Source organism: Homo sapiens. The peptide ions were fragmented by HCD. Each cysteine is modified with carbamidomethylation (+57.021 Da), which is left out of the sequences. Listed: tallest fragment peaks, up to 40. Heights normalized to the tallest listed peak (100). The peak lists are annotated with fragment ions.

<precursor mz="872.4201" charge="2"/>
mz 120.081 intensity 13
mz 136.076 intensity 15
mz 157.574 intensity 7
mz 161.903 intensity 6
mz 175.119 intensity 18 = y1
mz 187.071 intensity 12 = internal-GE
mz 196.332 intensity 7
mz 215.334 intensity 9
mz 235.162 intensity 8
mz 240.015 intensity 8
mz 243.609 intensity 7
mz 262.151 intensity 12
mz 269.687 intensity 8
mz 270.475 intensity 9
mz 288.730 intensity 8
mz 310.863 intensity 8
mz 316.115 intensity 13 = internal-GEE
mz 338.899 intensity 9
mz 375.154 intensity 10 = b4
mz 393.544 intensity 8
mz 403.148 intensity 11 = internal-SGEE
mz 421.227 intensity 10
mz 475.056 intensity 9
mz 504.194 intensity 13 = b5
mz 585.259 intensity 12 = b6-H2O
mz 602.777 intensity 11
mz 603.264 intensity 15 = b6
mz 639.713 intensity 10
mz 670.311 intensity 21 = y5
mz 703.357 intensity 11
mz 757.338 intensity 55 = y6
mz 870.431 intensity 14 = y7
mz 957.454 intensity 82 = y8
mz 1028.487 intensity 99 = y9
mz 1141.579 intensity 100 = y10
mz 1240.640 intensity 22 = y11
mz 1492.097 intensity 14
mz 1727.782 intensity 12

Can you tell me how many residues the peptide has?
Peptide length = 16 residues.

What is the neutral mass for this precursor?
The calculation (m/z − 1.00728) × 2 returns 1742.826 Da.

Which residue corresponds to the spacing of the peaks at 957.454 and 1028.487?
The step is 71.033; alanine (A) has residue mass 71.037 and matches it.

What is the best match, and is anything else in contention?
TSGEEVLASLSGHWDR, probability 99%

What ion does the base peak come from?
mz=1141.579; ion=y10; description=the last 10 residues (LASLSGHWDR), charge 1+

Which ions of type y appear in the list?
y1, y5, y6, y7, y8, y9, y10 and y11.

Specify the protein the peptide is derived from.
Oxysterol-binding protein-related protein 5 (OSBPL5, Q9H0X9), residues 590 to 605.